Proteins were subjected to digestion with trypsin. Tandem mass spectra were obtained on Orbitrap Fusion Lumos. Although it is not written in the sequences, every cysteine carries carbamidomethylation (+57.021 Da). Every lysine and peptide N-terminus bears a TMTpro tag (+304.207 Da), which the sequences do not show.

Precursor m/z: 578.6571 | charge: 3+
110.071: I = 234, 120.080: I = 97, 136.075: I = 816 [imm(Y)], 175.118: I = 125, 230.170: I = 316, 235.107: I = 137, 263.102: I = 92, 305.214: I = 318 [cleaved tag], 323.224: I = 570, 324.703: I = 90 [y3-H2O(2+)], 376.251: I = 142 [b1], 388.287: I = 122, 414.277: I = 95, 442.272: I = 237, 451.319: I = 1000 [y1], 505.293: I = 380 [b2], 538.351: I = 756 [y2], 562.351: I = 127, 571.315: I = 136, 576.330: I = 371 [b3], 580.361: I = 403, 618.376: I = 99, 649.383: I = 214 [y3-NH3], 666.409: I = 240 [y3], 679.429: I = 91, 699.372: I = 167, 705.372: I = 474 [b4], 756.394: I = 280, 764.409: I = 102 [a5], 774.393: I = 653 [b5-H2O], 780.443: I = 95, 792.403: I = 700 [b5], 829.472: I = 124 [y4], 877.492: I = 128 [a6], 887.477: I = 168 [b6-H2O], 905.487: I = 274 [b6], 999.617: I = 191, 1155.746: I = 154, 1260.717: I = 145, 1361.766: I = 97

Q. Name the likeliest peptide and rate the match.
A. AEAESLYQSK 0.99

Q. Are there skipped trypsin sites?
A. None.

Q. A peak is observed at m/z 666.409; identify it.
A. The ion at m/z 666.409 is y3, corresponding to the last 3 residues (QSK), charge 1+.